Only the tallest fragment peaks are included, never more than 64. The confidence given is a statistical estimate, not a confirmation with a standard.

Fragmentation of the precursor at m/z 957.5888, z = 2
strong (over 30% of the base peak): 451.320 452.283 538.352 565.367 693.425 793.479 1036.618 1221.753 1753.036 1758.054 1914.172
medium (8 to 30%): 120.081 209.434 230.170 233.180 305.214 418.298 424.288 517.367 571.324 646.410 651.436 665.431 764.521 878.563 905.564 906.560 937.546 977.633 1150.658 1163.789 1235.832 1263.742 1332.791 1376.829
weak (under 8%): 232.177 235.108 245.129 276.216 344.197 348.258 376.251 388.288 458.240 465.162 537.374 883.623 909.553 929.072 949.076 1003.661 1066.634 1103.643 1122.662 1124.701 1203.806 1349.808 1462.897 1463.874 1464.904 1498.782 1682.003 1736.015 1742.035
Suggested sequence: [TMTpro]-FLQPFVNLLSK[TMTpro] (prob. 0.99)
Formula: C80[13C]14H150N16[15N]4O21 | Theoretical neutral mass: 1913.1636 Da | Explained intensity: 67% | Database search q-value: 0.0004 | Neutral mass: 1913.163 Da | Stretches of unproven order: none
Peak labels: y_1 = 451.320, y_2 = 538.352, y_3 = 651.436, y_4 = 764.521, y_5 = 878.563, y_6 = 977.633, y_7 = 1124.701, y_8 = 1221.753, y_9 = 1349.808, y_10 = 1462.897, b_1 = 452.283, b_2 = 565.367, b_3 = 693.425, b_5 = 937.546, b_6 = 1036.618, b_7 = 1150.658, b_8 = 1263.742, b_9 = 1376.829, y_9-NH3 = 1332.791, a_1 = 424.288, a_2 = 537.374, a_3 = 665.431, a_5 = 909.553, a_7 = 1122.662, precursor-NH3^2 = 949.076, precursor = 1914.172, int. PF = 245.129, int. PFV = 344.197, int. PFVN = 458.240, int. PFVNL = 571.324, immonium F = 120.081, intact tag = 305.214

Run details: In terms of species, the sample is from Python bivittatus. Sample conditions: material: heart ventricle tissue; mixed: pooled feeding timepoints (TMT multiplex). The proteins underwent trypsin digestion. Data acquired on Q Exactive HF-X. The peak lists were processed by MaxQuant, which moves fragments of known charge to their 1+ m/z.